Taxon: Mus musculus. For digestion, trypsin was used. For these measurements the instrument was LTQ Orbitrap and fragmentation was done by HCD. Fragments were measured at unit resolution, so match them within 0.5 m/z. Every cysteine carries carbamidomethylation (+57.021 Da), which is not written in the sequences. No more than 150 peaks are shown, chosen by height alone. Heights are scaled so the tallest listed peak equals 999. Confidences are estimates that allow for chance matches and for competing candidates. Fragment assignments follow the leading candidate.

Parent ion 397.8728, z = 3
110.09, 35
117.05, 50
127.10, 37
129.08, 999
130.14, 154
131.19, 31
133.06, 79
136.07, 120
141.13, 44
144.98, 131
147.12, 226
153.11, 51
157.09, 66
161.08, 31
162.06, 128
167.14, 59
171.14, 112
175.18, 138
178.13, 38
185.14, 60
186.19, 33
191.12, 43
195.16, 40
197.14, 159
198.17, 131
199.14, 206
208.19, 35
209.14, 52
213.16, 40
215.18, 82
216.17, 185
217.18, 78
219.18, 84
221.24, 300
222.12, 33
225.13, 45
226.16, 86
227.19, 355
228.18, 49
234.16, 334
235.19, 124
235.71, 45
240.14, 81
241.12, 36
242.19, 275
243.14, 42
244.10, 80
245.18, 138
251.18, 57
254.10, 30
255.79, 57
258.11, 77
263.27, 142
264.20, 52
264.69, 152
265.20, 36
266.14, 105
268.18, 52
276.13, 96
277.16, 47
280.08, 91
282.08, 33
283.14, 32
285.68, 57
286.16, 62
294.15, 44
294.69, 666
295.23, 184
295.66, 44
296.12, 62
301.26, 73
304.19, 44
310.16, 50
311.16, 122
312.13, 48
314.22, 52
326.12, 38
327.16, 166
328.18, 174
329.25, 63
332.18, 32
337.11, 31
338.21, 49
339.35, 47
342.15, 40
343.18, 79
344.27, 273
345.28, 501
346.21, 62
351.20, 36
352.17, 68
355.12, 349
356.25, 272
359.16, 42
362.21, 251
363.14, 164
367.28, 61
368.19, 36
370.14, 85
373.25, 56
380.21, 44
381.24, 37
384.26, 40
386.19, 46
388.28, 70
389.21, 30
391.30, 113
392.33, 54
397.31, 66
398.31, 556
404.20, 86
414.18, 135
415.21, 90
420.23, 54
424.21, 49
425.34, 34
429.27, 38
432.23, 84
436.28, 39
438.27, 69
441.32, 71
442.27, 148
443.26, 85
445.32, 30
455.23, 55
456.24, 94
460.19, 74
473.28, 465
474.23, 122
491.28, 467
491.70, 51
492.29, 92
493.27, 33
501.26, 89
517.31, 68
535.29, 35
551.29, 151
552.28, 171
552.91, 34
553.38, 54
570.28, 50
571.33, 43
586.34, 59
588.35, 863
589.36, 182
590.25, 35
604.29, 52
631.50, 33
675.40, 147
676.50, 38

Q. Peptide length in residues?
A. Peptide length = 11 residues.

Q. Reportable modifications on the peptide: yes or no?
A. None.

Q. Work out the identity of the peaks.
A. y1 +K (147.12) | y2 +S (234.16) | y3 +Q (362.21) | y4 +E (491.28) | y5 +P (588.35) | y5++ (294.69) | y6 +S (675.40) | y8++ +GM (432.23) | b2 +LK (242.19) | b5 +SGM (517.31) | b6 +S (604.29) | y1-H2O (129.08) | y2-H2O (216.17) | y4-H2O (473.28) | y5 isotope (589.36) | y6 isotope (676.50)

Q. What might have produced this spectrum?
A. LKSGMSPEQSK
How sure: high

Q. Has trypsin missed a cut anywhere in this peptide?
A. 1 missed, following K2.